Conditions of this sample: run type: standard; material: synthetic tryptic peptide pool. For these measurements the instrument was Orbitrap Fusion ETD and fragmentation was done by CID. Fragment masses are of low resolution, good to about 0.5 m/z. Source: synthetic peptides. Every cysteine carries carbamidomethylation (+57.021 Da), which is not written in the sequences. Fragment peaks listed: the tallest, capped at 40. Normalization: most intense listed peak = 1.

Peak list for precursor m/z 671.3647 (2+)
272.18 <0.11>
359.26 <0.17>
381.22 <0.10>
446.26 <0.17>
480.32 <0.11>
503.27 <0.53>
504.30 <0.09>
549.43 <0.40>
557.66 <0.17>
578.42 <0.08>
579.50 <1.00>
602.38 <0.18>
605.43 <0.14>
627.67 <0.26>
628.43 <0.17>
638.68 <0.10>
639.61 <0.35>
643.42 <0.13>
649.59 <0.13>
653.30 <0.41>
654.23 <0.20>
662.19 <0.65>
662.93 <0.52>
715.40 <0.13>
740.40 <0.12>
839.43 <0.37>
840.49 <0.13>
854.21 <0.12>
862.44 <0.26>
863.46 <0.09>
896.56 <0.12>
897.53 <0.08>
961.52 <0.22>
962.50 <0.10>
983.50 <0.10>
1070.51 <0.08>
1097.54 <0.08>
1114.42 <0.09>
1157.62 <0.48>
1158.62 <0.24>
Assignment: PPSVVM[Oxidation]LVGSSPR (confidence 95%)
Chemical formula: C58H100N16O18S | Calculated monoisotopic mass: 1340.7122 Da | Precursor mass error: +2.0 ppm | Matched intensity: 44% | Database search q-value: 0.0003 | Measured neutral mass: 1340.715 Da | Peptide ends: one end was not made by the enzyme
Fragment matches:
272.18 <0.11> = y2
359.26 <0.17> = y3
381.22 <0.10> = b4
446.26 <0.17> = y4
480.32 <0.11> = b5
503.27 <0.53> = y5
504.30 <0.09> = y5 iso1
549.43 <0.40> = none
557.66 <0.17> = none
578.42 <0.08> = none
579.50 <1.00> = none
602.38 <0.18> = y6
605.43 <0.14> = none
627.67 <0.26> = none
628.43 <0.17> = none
638.68 <0.10> = none
639.61 <0.35> = none
643.42 <0.13> = none
649.59 <0.13> = none
653.30 <0.41> = none
654.23 <0.20> = none
662.19 <0.65> = prec-H2O^2
662.93 <0.52> = none
715.40 <0.13> = y7
740.40 <0.12> = b7
839.43 <0.37> = b8
840.49 <0.13> = b8 iso1
854.21 <0.12> = none
862.44 <0.26> = y8
863.46 <0.09> = y8 iso1
896.56 <0.12> = b9
897.53 <0.08> = b9 iso1
961.52 <0.22> = y9
962.50 <0.10> = y9 iso1
983.50 <0.10> = b10
1070.51 <0.08> = b11
1097.54 <0.08> = none
1114.42 <0.09> = none
1157.62 <0.48> = none
1158.62 <0.24> = none